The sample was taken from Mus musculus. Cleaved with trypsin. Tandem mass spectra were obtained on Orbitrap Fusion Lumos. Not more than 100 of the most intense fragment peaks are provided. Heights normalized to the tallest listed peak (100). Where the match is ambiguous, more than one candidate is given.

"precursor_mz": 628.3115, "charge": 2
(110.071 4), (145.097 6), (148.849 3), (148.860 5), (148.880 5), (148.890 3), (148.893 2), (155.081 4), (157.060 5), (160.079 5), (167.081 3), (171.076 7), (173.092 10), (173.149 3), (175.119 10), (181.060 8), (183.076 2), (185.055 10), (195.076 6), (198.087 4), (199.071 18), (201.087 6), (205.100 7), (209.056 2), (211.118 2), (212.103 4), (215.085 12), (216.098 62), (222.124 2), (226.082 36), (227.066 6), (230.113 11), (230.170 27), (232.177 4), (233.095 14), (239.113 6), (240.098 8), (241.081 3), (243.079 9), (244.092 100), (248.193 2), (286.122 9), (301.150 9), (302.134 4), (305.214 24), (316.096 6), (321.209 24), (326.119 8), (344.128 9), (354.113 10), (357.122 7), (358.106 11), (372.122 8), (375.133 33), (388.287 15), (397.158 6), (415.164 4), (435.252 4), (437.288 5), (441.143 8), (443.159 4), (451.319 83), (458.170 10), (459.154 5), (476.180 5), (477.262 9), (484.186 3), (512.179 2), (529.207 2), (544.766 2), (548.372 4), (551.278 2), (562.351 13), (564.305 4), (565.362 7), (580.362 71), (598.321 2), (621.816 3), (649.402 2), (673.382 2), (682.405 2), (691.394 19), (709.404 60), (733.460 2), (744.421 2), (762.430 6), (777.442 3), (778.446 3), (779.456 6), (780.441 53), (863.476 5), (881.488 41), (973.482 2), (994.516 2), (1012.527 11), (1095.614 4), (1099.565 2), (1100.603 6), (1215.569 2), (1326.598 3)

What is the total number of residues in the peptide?
Residue count: 8.

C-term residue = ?
K, lysine.

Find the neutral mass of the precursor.
1254.608 Da, which is the difference m/z − 1.00728 multiplied by 2.

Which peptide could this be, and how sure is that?
NEMTAEEK(tmtpro)
Match probability: 0.99

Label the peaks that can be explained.
145.097 (internal TA-CO), 155.081 (internal TA-H2O), 173.092 (internal TA), 183.076 (internal AE-H2O), 201.087 (internal AE), 205.100 (internal MT-CO), 215.085 (internal MT-H2O), 216.098 (a2), 226.082 (b2-H2O), 227.066 (b2-NH3), 233.095 (internal MT), 244.092 (b2), 302.134 (internal TAE), 305.214 (whole tag), 357.122 (b3-H2O), 358.106 (b3-NH3), 375.133 (b3), 451.319 (y1), 458.170 (b4-H2O), 459.154 (b4-NH3), 476.180 (b4), 529.207 (b5-H2O), 562.351 (y2-H2O), 580.362 (y2), 691.394 (y3-H2O), 709.404 (y3), 762.430 (y4-H2O), 780.441 (y4), 863.476 (y5-H2O), 881.488 (y5), 994.516 (y6-H2O), 1012.527 (y6)

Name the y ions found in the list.
y1, y2, y3, y4, y5 and y6.

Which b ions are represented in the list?
b2, b3 and b4.

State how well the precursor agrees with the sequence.
The theoretical m/z is 628.3116, which gives an error of -0.2 ppm.

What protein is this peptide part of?
FACT complex subunit SPT16 (Supt16h, Q920B9), residues 466 to 473 (shared; other genes: 1).